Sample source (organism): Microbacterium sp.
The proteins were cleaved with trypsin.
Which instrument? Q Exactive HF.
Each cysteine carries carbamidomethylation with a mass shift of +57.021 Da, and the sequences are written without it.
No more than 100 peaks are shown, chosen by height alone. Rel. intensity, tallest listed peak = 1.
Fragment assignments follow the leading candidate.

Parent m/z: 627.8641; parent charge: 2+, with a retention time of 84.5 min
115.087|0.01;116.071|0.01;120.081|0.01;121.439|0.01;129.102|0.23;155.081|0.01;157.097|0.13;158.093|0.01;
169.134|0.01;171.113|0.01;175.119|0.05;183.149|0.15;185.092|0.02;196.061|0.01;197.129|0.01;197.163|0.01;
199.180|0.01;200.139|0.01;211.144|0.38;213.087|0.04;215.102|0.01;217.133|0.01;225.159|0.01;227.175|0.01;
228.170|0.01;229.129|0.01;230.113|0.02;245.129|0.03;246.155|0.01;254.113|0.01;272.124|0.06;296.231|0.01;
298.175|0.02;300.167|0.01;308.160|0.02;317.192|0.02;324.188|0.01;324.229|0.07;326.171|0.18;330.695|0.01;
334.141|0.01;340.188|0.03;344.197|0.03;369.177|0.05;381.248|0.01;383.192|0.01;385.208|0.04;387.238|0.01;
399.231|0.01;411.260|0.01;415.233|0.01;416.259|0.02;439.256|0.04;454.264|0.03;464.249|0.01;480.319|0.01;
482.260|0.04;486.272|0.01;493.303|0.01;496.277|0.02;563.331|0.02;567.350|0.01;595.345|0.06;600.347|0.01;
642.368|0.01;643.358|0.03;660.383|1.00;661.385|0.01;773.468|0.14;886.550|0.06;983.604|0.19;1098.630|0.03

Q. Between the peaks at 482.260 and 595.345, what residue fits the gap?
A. It works out to 113.085, which fits leucine or isoleucine (L/I) (residue mass 113.084).

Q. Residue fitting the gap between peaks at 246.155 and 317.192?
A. Difference 71.037, in line with alanine (A) (residue mass 71.037).

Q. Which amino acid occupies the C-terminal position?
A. Arginine (R)

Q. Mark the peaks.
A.
mz,ion
175.119,y1 +R
246.155,y2 +A
317.192,y3 +A
416.259,y4 +V
563.331,y5 +F
660.383,y6 +P
330.695,y6²⁺
773.468,y7 +I
387.238,y7²⁺
886.550,y8 +L
983.604,y9 +P
1098.630,y10 +D
157.097,b2 +GV
272.124,b3 +D
369.177,b4 +P
482.260,b5 +L
595.345,b6 +I
158.093,y1-NH3
229.129,y2-NH3
300.167,y3-NH3
399.231,y4-NH3
643.358,y6-NH3
254.113,b3-H2O
464.249,b5-H2O
129.102,a2
454.264,a5
567.350,a6
171.113,internal-VA
183.149,internal-PL-CO
185.092,internal-DP-CO
199.180,internal-LI-CO
211.144,internal-PL
213.087,internal-DP
215.102,internal-VD
217.133,internal-PF-CO
227.175,internal-LI
245.129,internal-PF
324.229,internal-PLI
326.171,internal-DPL
344.197,internal-PFV
415.233,internal-PFVA
439.256,internal-DPLI
486.272,internal-PFVAA
120.081,Imm-F
661.385,y6 M+1

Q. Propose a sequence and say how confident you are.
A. GVDPLIPFVAAR
Confidence: 0.99